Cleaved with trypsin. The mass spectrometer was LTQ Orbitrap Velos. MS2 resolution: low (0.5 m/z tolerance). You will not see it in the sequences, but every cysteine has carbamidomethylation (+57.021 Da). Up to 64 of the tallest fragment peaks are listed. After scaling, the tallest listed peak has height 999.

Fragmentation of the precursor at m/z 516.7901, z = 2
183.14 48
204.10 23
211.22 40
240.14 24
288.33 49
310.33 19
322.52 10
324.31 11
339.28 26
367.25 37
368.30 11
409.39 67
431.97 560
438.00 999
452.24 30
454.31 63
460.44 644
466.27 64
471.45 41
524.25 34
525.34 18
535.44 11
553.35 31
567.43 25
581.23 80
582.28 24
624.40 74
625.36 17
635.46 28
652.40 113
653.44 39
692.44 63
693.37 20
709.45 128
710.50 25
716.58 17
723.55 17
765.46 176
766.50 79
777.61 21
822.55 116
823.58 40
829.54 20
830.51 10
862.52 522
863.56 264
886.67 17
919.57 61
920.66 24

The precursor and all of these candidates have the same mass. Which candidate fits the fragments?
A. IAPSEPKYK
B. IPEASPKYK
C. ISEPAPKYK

(B)

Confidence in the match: highly likely
Labelled peaks: y(3) (438.00); y(7) (822.55); y(8) (919.57); y(8)^2 (460.44); b(2) (211.22); a(2) (183.14); a(6) (567.43); y(7)+i (823.58); y(8)+i (920.66)